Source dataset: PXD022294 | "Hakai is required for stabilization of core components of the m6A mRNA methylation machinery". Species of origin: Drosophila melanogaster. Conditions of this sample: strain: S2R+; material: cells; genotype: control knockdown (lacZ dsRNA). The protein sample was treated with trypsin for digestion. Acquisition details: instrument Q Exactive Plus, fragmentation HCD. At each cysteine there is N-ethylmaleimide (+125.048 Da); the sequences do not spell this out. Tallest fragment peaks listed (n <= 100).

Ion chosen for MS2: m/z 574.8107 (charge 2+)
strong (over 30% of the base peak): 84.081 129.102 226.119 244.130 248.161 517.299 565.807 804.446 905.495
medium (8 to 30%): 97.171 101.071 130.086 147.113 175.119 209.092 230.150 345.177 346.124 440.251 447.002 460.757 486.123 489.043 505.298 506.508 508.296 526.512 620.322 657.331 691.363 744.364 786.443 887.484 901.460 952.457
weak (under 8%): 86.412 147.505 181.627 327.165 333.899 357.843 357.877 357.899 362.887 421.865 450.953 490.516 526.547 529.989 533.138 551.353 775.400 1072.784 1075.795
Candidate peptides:
1) DKTIADKETK (99%)
Error: -1.4 ppm
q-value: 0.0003
Source protein: Nucleoprotein TPR (Mgtor, A1Z8P9)
Precursor neutral mass: 1147.607 Da
Residues the ladder does not order: K7-E8
Annotation:
ion	m/z
y1-H2O	129.102
y8	905.495
p-H2O 2+	565.807
b2	244.130
b2-H2O	226.119
y9 2+	517.299
y2	248.161
y7	804.446
Imm-K-NH3	84.081
y6	691.363
y1	147.113
y8-H2O	887.484
b3	345.177
y4	505.298
b8	901.460
y9-H2O 2+	508.296
y5	620.322
y1-NH3	130.086
b4-H2O	440.251
y7-H2O	786.443
y2-H2O	230.150
b3-H2O	327.165